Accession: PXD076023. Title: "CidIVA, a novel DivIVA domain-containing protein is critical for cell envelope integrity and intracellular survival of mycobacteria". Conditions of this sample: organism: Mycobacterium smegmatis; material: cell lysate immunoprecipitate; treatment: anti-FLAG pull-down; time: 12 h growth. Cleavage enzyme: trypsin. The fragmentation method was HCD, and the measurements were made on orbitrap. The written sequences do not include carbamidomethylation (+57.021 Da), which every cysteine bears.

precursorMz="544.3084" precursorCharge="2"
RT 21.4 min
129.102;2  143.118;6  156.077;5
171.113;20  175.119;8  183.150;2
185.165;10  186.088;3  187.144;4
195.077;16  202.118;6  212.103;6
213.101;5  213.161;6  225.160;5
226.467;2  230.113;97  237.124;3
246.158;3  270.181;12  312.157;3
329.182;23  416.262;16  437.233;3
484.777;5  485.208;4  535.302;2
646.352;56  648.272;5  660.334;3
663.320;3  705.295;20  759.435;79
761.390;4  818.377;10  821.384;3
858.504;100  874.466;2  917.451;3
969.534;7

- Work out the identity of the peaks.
  175.12 y1 +R | 246.16 y2 +A | 416.26 y4 +GI | 646.35 y6 +TE | 759.44 y7 +I | 858.50 y8 +V | 230.11 b2 +TQ | 329.18 b3 +V | 969.53 y9-NH3 | 484.78 y9-H2O^2+ | 212.10 b2-H2O | 312.16 b3-NH3 | 202.12 a2 | 535.30 prec-H2O^2+ | 143.12 GI-CO internal | 171.11 GI internal | 185.17 VI-CO internal | 213.16 VI internal

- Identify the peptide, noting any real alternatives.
  TQVITEGIAR (confident)